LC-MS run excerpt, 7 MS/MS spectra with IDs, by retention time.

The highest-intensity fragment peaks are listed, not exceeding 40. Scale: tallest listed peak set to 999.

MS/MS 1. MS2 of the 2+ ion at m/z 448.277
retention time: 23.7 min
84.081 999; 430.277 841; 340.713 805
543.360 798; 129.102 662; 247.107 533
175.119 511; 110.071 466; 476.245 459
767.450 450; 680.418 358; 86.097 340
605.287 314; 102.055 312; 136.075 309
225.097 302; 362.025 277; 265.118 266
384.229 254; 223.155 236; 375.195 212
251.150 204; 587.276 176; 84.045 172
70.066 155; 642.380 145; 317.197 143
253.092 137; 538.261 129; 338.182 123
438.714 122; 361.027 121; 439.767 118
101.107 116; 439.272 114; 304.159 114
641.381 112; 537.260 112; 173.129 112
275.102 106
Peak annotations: 175.119 y1 | 430.277 y4 | 543.360 y5 | 680.418 y6 | 340.713 y6(2+) | 767.450 y7 | 384.229 y7(2+) | 101.107 a1 | 439.272 precursor-H2O(2+) | 439.767 precursor-NH3(2+) | 223.155 internal HI-CO | 225.097 internal SH | 251.150 internal HI | 338.182 internal SHI | 84.081 imm(K-NH3) | 86.097 imm(L/I) | 110.071 imm(H)
Proposed sequence: KSHILAAR (99%)
PTMs: none | Chemical formula: C39H70N14O10 | Matched intensity: 58% | Backbone bonds with an ion: 5 of 7 | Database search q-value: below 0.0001

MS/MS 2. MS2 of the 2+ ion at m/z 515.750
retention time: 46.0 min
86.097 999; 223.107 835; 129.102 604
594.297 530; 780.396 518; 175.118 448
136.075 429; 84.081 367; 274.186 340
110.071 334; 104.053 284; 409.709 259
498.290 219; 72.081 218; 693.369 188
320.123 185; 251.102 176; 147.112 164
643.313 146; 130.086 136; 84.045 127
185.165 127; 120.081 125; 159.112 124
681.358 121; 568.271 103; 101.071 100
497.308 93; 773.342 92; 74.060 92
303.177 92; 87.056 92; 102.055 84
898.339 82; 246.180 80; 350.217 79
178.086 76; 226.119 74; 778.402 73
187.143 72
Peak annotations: 175.118 y1 | 594.297 y5 | 693.369 y6 | 780.396 y7 | 251.102 b2 | 320.123 b3-H2O | 223.107 a2 | 72.081 imm(V) | 84.045 imm(Q-NH3) | 101.071 imm(Q) | 136.075 imm(Y)
Proposed sequence: SYSVGYQAR (99%)
PTMs: none | Chemical formula: C45H67N13O15 | Matched intensity: 40% | Backbone bonds with an ion: 4 of 8 | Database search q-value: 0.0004

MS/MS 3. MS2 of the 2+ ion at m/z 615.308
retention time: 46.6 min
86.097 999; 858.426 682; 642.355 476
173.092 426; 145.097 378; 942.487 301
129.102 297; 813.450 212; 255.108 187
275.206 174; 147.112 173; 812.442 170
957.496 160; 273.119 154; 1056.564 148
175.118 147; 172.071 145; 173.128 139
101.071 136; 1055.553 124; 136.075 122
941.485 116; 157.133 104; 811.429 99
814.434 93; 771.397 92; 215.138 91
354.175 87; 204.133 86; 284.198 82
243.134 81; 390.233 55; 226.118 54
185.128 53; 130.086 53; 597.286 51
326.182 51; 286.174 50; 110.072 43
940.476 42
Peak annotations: 175.118 y1 | 642.355 y5 | 771.397 y6 | 858.426 y7 | 957.496 y8 | 172.071 b2 | 273.119 b3 | 940.476 y8-NH3 | 255.108 b3-H2O | 354.175 b4-H2O | 215.138 internal EI-CO | 226.118 internal PQ | 243.134 internal EI | 86.097 imm(L/I) | 101.071 imm(Q)
Proposed sequence: GNTVSEPQEIR (99%)
PTMs: none | Chemical formula: C50H84N16O20 | Matched intensity: 50% | Backbone bonds with an ion: 6 of 10 | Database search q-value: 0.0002

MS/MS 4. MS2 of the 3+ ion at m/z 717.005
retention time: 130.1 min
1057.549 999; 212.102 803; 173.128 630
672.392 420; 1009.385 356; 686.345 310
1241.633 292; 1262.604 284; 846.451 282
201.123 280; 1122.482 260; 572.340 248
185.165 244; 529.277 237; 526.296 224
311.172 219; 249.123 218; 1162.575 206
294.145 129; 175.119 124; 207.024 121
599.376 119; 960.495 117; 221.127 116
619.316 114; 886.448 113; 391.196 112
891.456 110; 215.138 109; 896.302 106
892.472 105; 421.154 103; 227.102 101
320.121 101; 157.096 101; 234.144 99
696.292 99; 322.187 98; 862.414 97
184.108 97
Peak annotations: 234.144 y2 | 672.392 y6 | 846.451 y8 | 960.495 y9 | 1057.549 y10 | 529.277 y10(2+) | 1241.633 y12 | 207.024 b2 | 421.154 b4
Proposed sequence: GC(mmts)LTFEPNPSPNSSPDLLSK (90%)
PTMs: methylthio (MMTS) blocking on C2 | Chemical formula: C92H145N23O32S2 | Matched intensity: 30% | Backbone bonds with an ion: 8 of 19 | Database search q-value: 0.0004

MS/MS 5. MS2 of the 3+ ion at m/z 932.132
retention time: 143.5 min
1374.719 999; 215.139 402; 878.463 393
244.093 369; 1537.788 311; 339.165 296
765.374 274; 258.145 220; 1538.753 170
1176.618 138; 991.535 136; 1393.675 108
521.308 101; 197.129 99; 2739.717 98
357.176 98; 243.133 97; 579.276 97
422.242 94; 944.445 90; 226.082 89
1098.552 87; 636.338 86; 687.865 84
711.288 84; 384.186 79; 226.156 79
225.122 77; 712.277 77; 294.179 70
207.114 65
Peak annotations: 294.179 y2 | 422.242 y4 | 521.308 y5 | 636.338 y6 | 765.374 y7 | 878.463 y8 | 991.535 y9 | 1176.618 y11 | 1374.719 y13 | 687.865 y13(2+) | 1537.788 y14 | 243.133 b2 | 357.176 b3 | 225.122 b2-H2O | 339.165 b3-H2O | 711.288 b6-H2O | 712.277 b6-NH3 | 215.139 a2 | 226.082 internal NE-H2O | 244.093 internal NE | 384.186 internal PTGQ
Proposed sequence: ELNENELDTAKYPTGQLIEDVGAFK (99%)
PTMs: none | Chemical formula: C123H192N30O44 | Matched intensity: 80% | Backbone bonds with an ion: 12 of 24 | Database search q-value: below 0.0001

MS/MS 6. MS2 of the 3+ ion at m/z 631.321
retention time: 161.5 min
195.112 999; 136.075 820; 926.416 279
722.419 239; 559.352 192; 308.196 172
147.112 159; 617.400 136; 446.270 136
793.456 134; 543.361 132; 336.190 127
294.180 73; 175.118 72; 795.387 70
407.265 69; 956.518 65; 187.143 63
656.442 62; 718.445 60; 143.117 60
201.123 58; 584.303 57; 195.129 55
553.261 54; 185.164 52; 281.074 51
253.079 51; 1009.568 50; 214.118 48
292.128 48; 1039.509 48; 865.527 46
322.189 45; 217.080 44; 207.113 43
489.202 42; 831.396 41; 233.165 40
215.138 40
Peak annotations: 147.112 y1 | 294.180 y2 | 407.265 y3 | 617.400 y5 | 718.445 y6 | 1009.568 y9 | 292.128 internal GSF | 136.075 imm(Y)
Proposed sequence: EEGIGSFYSGFTPILFK (90%)
PTMs: none | Chemical formula: C91H130N18O26 | Matched intensity: 28% | Backbone bonds with an ion: 6 of 16 | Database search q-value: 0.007

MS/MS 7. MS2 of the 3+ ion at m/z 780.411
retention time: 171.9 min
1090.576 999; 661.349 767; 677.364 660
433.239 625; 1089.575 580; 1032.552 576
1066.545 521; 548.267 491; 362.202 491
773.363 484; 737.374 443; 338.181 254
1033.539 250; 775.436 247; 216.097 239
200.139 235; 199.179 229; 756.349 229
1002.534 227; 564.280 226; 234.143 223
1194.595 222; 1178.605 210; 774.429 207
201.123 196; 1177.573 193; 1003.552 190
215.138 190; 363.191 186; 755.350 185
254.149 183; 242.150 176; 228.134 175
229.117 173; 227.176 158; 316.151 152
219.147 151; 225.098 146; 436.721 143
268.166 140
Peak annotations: 363.191 y3 | 737.374 y6 | 1066.545 y9 | 1194.595 y10 | 225.098 b2 | 338.181 b3 | 564.280 b5 | 677.364 b6 | 1032.552 b9 | 1177.573 y10-NH3
Proposed sequence: HSIPEILQNIQDTINFLTDK (90%)
PTMs: none | Chemical formula: C104H167N27O34 | Matched intensity: 28% | Backbone bonds with an ion: 9 of 19 | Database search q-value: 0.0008
Likely interfering peptide: QVDLSTEVQFVSDLLIDAGASK, charge 3, m/z 779.08; its peaks: 228.134 b2 | 362.202 y4 | 433.239 y5 | 548.267 y6 | 661.349 y7 | 1089.575 y11

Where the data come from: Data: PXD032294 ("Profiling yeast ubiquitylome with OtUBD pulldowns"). The sample was sourced from Saccharomyces cerevisiae. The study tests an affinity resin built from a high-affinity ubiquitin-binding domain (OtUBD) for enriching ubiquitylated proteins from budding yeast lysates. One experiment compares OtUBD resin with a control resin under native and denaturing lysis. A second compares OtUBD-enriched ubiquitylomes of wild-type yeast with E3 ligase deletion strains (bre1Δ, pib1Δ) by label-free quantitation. The sample: material: whole cell lysate, affinity pulldown eluate; medium: YPD; time: mid-exponential phase. Digest: trypsin. Instrument for these spectra: Q Exactive.